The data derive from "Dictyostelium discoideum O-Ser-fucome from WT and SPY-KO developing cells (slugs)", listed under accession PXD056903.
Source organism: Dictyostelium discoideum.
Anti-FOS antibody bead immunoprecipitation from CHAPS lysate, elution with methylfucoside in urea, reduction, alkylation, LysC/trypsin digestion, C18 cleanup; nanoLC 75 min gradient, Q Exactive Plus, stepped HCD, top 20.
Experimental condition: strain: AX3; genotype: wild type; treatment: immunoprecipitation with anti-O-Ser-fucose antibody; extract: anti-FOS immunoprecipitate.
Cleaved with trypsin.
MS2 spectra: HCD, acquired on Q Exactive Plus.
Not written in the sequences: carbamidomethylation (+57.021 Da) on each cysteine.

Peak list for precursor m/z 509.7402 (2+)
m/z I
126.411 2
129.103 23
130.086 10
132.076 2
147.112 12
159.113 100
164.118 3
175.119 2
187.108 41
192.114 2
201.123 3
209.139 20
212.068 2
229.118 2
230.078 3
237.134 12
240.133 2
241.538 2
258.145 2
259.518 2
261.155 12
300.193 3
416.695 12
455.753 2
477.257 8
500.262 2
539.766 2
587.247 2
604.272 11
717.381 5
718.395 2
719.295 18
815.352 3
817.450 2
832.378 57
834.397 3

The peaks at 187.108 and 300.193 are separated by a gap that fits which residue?
Gap 113.085: leucine or isoleucine (L/I), residue mass 113.084.

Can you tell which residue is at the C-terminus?
That is lysine (K).

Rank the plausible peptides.
  SVLDNNDNK, good, 90%

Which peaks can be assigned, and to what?
159.11 is a2, 832.38 is y7, 187.11 is b2, 129.10 is y1-H2O, 719.30 is y6, 261.16 is y2, 416.70 is y7^2, 147.11 is y1, 604.27 is y5, 130.09 is y1-NH3, 815.35 is y7-NH3, 300.19 is b3, 201.12 is internal-LD-CO, 230.08 is internal-DN, 587.25 is y5-NH3, 229.12 is internal-LD

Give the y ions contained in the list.
y1, y2, y5, y6 and y7.

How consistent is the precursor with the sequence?
m/z (calc) = 509.7436; error = -6.7 ppm.

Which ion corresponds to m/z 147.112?
Peak at m/z 147.112, assigned y1: the last residue (K), charge 1+.

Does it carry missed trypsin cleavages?
The peptide contains none.